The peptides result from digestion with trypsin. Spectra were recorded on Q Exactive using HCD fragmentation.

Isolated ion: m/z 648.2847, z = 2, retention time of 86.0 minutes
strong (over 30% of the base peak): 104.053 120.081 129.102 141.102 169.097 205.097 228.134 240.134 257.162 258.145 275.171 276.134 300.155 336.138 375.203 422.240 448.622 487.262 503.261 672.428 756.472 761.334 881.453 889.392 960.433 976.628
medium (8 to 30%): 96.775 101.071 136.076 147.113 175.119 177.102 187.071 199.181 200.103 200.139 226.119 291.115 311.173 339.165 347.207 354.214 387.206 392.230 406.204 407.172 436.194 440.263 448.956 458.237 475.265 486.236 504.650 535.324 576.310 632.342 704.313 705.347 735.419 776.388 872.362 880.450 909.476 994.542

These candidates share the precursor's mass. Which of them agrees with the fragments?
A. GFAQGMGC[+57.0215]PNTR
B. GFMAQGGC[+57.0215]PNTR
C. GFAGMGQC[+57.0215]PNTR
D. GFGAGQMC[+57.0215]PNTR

(B)
Count of matched b and y ions: 5 for A, 9 for B, 4 for C and 3 for D.

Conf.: 0.99
Ions assigned: 101.071 (imm Q), 104.053 (imm M), 120.081 (imm F), 175.119 (y1), 177.102 (a2), 205.097 (b2), 336.138 (b3), 407.172 (b4), 436.194 (y8-H2O 2+), 487.262 (y4), 704.313 (y6), 761.334 (y7), 872.362 (y8-NH3), 889.392 (y8), 960.433 (y9)